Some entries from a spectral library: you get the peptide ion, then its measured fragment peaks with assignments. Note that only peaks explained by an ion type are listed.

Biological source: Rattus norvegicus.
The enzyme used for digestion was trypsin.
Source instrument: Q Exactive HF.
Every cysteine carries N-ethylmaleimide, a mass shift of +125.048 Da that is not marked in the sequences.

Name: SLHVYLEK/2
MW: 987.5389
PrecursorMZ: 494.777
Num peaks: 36
72.08 209 immonium V
84.04 172 immonium E-H2O
84.08 531 immonium K-NH3
86.10 725 immonium L/I
101.11 40 immonium K
102.06 228 immonium E
110.07 909 immonium H
129.10 762 y1-H2O+
130.09 487 y1-NH3+
136.08 67 immonium Y
147.11 694 y1+
173.13 999 a2+
201.12 99 b2+
209.14 210 HV-CO internal
237.13 301 HV internal
251.15 75 LH internal
258.14 275 y2-H2O+
263.14 126 VY internal
276.15 193 y2+
277.15 78 YL internal
320.17 183 b3-H2O+
338.18 446 b3+
376.22 56 VYL internal
389.24 141 y3+
394.72 843 y6++
400.20 131 HVY internal
409.25 37 a4+
437.25 188 b4+
451.26 70 y7++
513.28 106 LHVY internal
552.30 294 y4+
572.31 43 a5+
600.31 133 b5+
651.37 260 y5+
713.40 73 b6+
788.43 180 y6+
Probability correct: 99%

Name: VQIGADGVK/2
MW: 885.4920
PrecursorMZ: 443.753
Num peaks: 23
72.08 999 immonium V
84.04 72 immonium Q-NH3
84.08 233 immonium K-NH3
86.10 558 immonium L/I
88.04 42 immonium D
101.07 74 immonium Q
129.07 49 GA internal
129.10 460 y1-H2O+
130.09 139 y1-NH3+
147.11 266 y1+
157.10 42 GV internal
200.14 56 a2+
211.11 181 b2-NH3+
228.13 421 b2+
244.09 33 GAD internal
246.18 35 y2+
301.11 40 GADG internal
303.20 192 y3+
385.21 118 y8-H2O++
418.23 55 y4+
546.29 264 y6+
659.37 286 y7+
770.40 55 y8-NH3+
Probability correct: 99%

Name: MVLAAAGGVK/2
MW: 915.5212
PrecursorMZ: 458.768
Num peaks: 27
72.08 198 immonium V
84.08 70 immonium K-NH3
86.10 258 immonium L/I
104.05 273 immonium M
129.10 272 y1-H2O+
130.09 83 y1-NH3+
147.11 327 y1+
157.13 52 LA-CO internal
185.13 57 LA internal
185.16 172 VL-CO internal
203.12 999 a2+
213.16 462 VL internal
228.17 67 y2-H2O+
231.12 322 b2+
246.18 688 y2+
256.17 36 LAA internal
257.12 27 AAGG internal
285.16 16 AGGV internal
303.20 43 y3+
327.20 23 LAAA internal
344.20 30 b3+
360.22 96 y4+
431.26 94 y5+
502.30 168 y6+
573.33 242 y7+
686.42 402 y8+
785.48 52 y9+
Probability correct: 99%

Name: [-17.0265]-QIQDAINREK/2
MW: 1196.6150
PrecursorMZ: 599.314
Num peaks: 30
84.04 226 a1+
84.08 429 immonium K-NH3
86.10 645 immonium L/I
88.04 104 immonium D
101.07 488 immonium Q
102.06 89 immonium E
129.10 999 y1-H2O+
130.09 204 y1-NH3+
147.11 384 y1+
197.13 493 a2+
225.12 198 b2+
244.09 204 QD internal
258.14 159 y2-H2O+
325.19 128 a3+
353.18 298 b3+
365.71 148 y6++
423.23 79 y7++
432.26 84 y3+
468.21 382 b4+
478.25 119 y8-H2O++
478.74 233 y8-NH3++
529.27 104 y4-NH3+
539.25 99 b5+
546.30 339 y4+
590.80 68 precursor-NH3++
659.38 306 y5+
730.42 265 y6+
845.45 324 y7+
973.50 72 y8+
1051.52 73 b9+
Probability correct: 99%